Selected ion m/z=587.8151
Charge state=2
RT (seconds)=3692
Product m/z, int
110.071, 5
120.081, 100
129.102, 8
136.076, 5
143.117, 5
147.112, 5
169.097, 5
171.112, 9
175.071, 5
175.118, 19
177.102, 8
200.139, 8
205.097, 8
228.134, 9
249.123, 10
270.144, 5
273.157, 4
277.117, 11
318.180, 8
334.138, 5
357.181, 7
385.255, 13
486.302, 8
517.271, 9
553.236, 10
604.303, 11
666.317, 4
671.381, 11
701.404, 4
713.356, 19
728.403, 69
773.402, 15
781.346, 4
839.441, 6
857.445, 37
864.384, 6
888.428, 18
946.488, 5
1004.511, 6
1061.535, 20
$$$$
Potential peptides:
1) LGFEGGQTPLR, 0.99
Calculated mass: 1173.6142 Da; Precursor mass error: +1.2 ppm; Share of listed intensity explained: 67%; Bonds covered: 8 of 10; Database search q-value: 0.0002; Observed mass: 1173.616 Da; Order not shown by the fragments: G6-Q7, P9-L10
Peak annotations:
y1 175.118
y3 385.255
y4 486.302
y6 671.381
y7 728.403
y8 857.445
y9 1004.511
y10 1061.535
b2 171.112
b3 318.180
y8-H2O 839.441
a2 143.117
int. GF-CO 177.102
int. GF 205.097
int. FE-CO 249.123
int. FE 277.117
int. GFE 334.138
imm F 120.081

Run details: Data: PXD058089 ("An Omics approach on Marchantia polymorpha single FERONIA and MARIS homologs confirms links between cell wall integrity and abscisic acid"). Derived from Marchantia polymorpha. Recorded for this sample: run type: fraction series; material: thallus with rhizoids; pooled conditions: Tak-1, Tak-2, Mpfer-1, Mpmri-1; extract: strong cation exchange fractionation; fraction: SCX fraction 7. The proteins underwent trypsin digestion. Acquired on Q Exactive Plus with HCD.